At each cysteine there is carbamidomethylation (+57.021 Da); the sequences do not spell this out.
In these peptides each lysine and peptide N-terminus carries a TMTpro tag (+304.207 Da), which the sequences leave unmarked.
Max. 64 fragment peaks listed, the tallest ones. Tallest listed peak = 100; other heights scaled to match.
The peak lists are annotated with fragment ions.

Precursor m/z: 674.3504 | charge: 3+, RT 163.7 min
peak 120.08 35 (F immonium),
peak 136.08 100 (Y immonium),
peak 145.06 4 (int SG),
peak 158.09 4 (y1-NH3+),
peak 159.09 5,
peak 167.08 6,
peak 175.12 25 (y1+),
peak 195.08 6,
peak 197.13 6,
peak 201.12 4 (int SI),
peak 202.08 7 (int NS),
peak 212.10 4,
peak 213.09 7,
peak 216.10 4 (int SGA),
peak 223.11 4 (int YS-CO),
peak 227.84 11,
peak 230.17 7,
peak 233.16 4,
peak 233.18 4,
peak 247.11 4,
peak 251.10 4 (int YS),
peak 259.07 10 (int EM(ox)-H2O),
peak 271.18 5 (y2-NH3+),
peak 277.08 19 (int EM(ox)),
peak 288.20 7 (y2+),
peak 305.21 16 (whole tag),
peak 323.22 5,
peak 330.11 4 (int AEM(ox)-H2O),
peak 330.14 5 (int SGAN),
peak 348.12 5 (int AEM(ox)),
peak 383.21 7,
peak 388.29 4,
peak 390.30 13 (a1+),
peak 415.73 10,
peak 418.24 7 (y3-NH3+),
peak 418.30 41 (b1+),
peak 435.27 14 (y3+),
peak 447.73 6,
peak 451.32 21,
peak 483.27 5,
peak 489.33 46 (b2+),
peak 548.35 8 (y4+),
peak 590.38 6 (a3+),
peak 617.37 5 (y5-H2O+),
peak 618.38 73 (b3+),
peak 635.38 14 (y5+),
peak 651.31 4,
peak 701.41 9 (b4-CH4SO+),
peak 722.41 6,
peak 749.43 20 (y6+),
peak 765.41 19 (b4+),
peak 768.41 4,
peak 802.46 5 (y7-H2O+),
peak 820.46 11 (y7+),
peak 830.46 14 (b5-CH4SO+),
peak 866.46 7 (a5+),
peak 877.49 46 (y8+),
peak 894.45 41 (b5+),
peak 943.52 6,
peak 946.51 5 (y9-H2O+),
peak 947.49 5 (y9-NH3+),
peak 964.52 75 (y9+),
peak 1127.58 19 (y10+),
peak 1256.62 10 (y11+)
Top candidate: IAEM(ox)EYSGANSIFLR (prob. 99%)
Formula: C83[13C]7H142N20[15N]2O28S; Theoretical neutral mass: 2020.0260 Da; Precursor mass error: +1.7 ppm; Share of listed intensity explained: 85%; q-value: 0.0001; Protein match: Bystin (BYSL, Q13895); Observed mass: 2020.029 Da

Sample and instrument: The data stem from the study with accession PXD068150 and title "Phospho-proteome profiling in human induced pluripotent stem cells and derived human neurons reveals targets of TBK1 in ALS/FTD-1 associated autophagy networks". Species sampled: Homo sapiens. Sample details: method: TMTpro 18-plex, Orbitrap HCD MS2. The proteins underwent trypsin digestion. Fragmented using HCD.